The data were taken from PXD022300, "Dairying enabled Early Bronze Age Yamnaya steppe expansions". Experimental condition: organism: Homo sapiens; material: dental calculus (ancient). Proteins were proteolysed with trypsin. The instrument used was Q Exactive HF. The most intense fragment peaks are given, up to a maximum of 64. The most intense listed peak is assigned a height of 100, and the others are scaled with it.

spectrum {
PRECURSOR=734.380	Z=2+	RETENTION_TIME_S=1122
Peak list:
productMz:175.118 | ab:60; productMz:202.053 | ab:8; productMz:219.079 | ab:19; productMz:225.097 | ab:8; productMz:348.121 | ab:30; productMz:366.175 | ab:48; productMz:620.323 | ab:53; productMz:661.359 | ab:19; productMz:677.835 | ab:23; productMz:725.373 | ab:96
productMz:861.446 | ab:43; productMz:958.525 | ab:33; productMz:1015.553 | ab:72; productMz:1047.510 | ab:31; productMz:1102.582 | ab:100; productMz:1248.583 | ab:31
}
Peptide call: LDHSGPTVSQTVAR - 99%
Modifications: none
Matched intensity: 76%
Order not shown by the fragments: P6-V8, S9-A13
Peak annotations: 1102.582 -> y11; 725.373 -> prec-H2O++; 1015.553 -> y10; 175.118 -> y1; 620.323 -> y12++; 366.175 -> b3; 958.525 -> y9; 677.835 -> y13++; 661.359 -> y6; 225.097 -> internal HS